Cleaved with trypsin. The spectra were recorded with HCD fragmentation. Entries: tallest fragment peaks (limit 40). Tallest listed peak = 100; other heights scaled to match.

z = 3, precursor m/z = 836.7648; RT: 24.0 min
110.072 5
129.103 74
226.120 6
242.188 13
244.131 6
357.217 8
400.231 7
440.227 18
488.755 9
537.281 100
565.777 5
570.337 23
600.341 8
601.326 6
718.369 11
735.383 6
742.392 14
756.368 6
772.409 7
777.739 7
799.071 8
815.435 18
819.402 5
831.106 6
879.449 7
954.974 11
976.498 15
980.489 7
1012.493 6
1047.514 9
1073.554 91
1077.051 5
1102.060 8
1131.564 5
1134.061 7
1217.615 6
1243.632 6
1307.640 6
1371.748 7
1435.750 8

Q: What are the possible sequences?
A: LKDKDGNEFM[Oxidation]LKPPHGDGLPQR - 99%

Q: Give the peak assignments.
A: 537.281 = y10++, 1073.554 = y10, 570.337 = y5, 815.435 = b14++, 440.227 = y8++, 976.498 = y9, 742.392 = y7, 242.188 = b2, 718.369 = b12++, 954.974 = y17++, 488.755 = y9++, 1047.514 = b9, 600.341 = b5, 1435.750 = b12, 799.071 = y21+++, 1102.060 = y20-CH4SO++, 357.217 = b3, 980.489 = y18-CH4SO++, 1134.061 = y20++, 879.449 = y8, 400.231 = y3, 1307.640 = b11, 756.368 = y20+++, 1243.632 = b11-CH4SO, 601.326 = y11++, 1012.493 = y18++, 244.131 = int KD, 226.120 = int PQ, 831.106 = parent-NH3+++, 110.072 = immonium H